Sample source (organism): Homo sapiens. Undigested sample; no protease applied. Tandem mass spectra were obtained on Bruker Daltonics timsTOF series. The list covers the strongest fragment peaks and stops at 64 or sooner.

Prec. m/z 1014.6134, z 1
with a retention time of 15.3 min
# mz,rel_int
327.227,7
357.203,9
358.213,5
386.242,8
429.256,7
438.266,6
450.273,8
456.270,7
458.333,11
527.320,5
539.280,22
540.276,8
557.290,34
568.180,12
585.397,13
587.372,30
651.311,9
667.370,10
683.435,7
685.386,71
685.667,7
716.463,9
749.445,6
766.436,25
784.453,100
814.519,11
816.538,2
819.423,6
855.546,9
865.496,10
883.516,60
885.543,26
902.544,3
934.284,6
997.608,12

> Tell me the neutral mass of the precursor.
The neutral mass is 1013.606 Da, from (m/z − 1.00728) × 1.

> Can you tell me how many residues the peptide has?
9 residues long.

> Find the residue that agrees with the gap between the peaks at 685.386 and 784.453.
A residue mass of 99.068, that of valine (V), matches the observed gap of 99.067.

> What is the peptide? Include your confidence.
AEVKEKVVL - confident

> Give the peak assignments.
[(458.333, "y4+"), (587.372, "y5+"), (557.290, "b5+"), (685.386, "b6+"), (784.453, "b7+"), (883.516, "b8+"), (539.280, "b5-H2O+"), (667.370, "b6-H2O+"), (766.436, "b7-H2O+"), (865.496, "b8-H2O+"), (386.242, "int(KEK)"), (540.276, "b5-H2O+ 13C")]